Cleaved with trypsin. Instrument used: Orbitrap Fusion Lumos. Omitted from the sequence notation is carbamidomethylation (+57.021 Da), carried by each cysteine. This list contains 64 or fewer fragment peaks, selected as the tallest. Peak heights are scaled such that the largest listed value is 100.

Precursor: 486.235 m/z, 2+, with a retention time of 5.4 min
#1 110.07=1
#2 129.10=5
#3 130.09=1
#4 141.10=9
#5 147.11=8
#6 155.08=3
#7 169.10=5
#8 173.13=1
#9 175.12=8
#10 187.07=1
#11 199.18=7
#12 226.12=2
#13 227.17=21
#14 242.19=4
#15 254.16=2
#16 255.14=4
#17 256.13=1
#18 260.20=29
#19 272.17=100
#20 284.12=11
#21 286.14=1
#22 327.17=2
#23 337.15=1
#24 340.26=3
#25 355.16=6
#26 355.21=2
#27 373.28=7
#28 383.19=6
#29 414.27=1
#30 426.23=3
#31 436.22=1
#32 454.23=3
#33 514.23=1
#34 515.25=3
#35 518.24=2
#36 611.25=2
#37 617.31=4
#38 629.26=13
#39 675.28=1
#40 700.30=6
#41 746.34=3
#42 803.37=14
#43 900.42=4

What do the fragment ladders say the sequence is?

The precursor's neutral mass is 970.455 Da, given m/z 486.235 and charge 2+.

y fragments, read from the C-terminus, starting with one water and one proton (19.018):
y1 175.12: +156.10 = R
y2 272.17: +97.05 = P
y4 518.24: +246.07 = a mass that would fit D + M
y5 617.31: +99.07 = V
y6 746.34: +129.03 = E
y7 803.37: +57.03 = G
y8 900.42: +97.05 = P
The whole peptide (MH+) lies 71.04 above the last y ion, matching A

b series, N-terminal end first, starting from the mass of a proton (1.007):
b2 169.10: +168.09 = a mass that would fit A + P
b3 226.12: +57.02 = G
b4 355.16: +129.04 = E
b5 454.23: +99.07 = V
b7 700.30: +246.07 = a mass that would fit D + M
From the last b ion up to MH+ less water: 253.15 = a mass that would fit P + R

What the steps support is APGEV<246.07>PR; they leave the rest open.

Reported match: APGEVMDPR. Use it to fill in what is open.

MD accounts for the 246.07 gap (calc. 246.067).
The whole peptide comes to 970.454 Da, against 970.455 measured.

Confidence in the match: 99%
Ion assignments: 175.12 = y1; 272.17 = y2; 518.24 = y4; 617.31 = y5; 746.34 = y6; 803.37 = y7; 900.42 = y8; 169.10 = b2; 226.12 = b3; 355.16 = b4; 454.23 = b5; 700.30 = b7; 254.16 = y2-H2O; 255.14 = y2-NH3; 337.15 = b4-H2O; 436.22 = b5-H2O; 141.10 = a2; 327.17 = a4; 426.23 = a5; 155.08 = internal PG; 187.07 = internal GE; 284.12 = internal PGE; 286.14 = internal GEV; 383.19 = internal PGEV; 514.23 = internal PGEVM; 629.26 = internal PGEVMD